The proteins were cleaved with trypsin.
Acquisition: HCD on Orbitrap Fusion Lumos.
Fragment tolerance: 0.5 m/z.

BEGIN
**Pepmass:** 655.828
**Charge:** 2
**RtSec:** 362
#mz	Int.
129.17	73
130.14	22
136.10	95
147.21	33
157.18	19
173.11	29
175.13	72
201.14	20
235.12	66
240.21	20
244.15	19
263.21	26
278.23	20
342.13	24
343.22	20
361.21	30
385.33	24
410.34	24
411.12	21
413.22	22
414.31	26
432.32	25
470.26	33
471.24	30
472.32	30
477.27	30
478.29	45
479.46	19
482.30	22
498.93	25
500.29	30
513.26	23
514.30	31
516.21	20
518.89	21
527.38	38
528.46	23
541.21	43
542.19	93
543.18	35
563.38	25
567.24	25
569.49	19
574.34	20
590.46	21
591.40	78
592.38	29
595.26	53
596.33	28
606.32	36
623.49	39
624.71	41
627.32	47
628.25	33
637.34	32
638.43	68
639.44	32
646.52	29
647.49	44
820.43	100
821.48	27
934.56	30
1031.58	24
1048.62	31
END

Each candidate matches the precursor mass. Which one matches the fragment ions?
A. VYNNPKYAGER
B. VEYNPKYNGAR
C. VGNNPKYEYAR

(A)
Matched b and y ions: 10 for A, 3 for B and 5 for C.

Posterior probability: 0.99
Ion assignments:
- 820.43: y7
- 136.10: Imm-Y
- 175.13: y1
- 235.12: a2
- 595.26: y5
- 606.32: y10²⁺
- 1048.62: y9
- 361.21: y3
- 934.56: y8
- 821.48: y7+i
- 414.31: y4-H2O
- 263.21: b2
- 432.32: y4
- 1031.58: y9-NH3
- 157.18: y1-H2O